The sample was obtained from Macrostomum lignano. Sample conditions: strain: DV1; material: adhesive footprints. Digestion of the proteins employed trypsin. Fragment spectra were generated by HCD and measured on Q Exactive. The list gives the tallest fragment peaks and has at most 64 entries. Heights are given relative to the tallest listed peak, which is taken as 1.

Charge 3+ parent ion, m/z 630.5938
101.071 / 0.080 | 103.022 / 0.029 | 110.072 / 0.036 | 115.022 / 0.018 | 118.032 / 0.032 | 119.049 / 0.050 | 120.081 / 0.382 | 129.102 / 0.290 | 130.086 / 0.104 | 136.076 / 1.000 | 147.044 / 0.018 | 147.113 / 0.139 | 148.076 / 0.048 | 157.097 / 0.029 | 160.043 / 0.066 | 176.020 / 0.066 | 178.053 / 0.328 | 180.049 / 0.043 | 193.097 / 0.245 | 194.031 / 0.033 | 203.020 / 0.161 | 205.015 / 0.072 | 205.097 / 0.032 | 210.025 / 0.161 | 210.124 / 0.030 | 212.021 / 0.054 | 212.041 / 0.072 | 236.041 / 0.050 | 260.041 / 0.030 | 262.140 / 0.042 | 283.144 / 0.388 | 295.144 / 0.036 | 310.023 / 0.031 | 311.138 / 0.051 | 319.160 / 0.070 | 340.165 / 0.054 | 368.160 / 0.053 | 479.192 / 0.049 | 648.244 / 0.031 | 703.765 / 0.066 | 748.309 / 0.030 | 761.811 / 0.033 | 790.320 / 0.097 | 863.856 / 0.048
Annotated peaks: 147.113: y1, 262.140: y2, 319.160: y3, 479.192: y4, 648.244: y10^2, 761.811: y12^2, 790.320: y13^2, 863.856: y14^2, 311.138: b2, 368.160: b3, 129.102: y1-H2O, 130.086: y1-NH3, 703.765: y11-NH3^2, 283.144: a2, 340.165: a3, 157.097: internal GV, 205.097: internal FG, 101.071: imm. Q, 110.072: imm. H, 120.081: imm. F, 136.076: imm. Y
Possible identities:
#1 YFGVQNSNH(+57.02)C(+57.02)FC(+57.02)GDK 0.70
Neutral mass: 1888.760 Da